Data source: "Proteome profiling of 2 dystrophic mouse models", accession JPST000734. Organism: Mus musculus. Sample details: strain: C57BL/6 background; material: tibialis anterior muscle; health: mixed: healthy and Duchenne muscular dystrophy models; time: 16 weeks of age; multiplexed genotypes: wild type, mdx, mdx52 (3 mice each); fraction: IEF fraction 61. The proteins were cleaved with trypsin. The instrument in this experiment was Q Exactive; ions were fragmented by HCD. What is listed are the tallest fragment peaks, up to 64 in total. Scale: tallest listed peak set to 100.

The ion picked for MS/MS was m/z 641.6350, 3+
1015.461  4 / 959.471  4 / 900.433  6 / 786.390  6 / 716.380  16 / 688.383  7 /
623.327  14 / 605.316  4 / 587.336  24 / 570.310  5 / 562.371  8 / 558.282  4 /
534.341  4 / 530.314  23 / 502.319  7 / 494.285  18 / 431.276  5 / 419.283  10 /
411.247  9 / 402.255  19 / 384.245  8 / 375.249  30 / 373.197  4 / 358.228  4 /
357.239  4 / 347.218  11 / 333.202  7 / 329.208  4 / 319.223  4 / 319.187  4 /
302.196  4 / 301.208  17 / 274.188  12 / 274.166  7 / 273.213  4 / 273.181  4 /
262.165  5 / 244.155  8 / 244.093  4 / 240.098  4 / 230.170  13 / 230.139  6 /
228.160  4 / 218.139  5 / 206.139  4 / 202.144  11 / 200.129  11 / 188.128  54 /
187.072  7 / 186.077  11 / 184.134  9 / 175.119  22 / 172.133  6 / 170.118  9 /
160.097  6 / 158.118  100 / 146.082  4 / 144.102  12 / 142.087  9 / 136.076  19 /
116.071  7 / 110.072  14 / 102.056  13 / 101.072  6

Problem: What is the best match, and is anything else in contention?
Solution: [TMT6plex]-ATQGEQDNYEM[Oxidation]HVR (0.99)

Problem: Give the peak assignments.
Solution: b4 587.336, b3 530.314, y1 175.119, imm(Y) 136.076, b2 402.255, y4-CH4SO 494.285, b1 301.208, b5 716.380, imm(H) 110.072, y5-CH4SO 623.327, tag ion 230.170, imm(E) 102.056, y2 274.188, y3 411.247, b2-H2O 384.245, a3 502.319, a5 688.383, imm(Q) 101.072, y6-CH4SO 786.390, y7-CH4SO 900.433, b4-NH3 570.310, b7 959.471, a1 273.213, y4 558.282, y8-CH4SO 1015.461

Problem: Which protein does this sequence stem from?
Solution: Mediator of RNA polymerase II transcription subunit 22 (Med22, Q62276), residues 51 to 64.

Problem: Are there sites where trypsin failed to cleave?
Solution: No missed cleavages.